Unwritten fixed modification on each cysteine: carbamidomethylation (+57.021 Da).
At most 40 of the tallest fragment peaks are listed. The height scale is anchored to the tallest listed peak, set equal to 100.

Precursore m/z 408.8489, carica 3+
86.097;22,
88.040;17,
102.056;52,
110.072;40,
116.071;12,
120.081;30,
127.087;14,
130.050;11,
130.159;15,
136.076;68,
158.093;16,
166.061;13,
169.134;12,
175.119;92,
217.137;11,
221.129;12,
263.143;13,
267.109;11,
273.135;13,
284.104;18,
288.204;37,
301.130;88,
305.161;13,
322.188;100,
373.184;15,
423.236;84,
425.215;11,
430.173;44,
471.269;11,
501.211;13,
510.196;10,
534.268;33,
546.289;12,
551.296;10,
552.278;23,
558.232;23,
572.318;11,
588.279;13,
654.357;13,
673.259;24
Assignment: YHEAGDETFR
Assignment confidence: very high, 99%
Mods: none; Formula: C53H73N15O19; Calculated mass: 1223.5207 Da; Precursor mass error: +3.4 ppm; Share of listed intensity explained: 73%; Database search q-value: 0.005; Species: Candidatus Nitrospira; Observed mass: 1223.525 Da; Specificity: one end was not made by the enzyme
Annotated peaks: 322.188 (y2); 175.119 (y1); 301.130 (b2); 423.236 (y3); 136.076 (immonium Y); 102.056 (immonium E); 430.173 (b3); 110.072 (immonium H); 534.268 (y4-H2O); 120.081 (immonium F); 673.259 (b6); 558.232 (b5); 552.278 (y4); 88.040 (immonium D); 158.093 (y1-NH3); 273.135 (a2); 305.161 (y2-NH3); 501.211 (b4); 267.109 (int. HE)

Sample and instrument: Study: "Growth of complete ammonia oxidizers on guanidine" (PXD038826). Species: Candidatus Nitrospira inopinata. Digested with trypsin. Instrument: Q Exactive HF (fragmentation by HCD).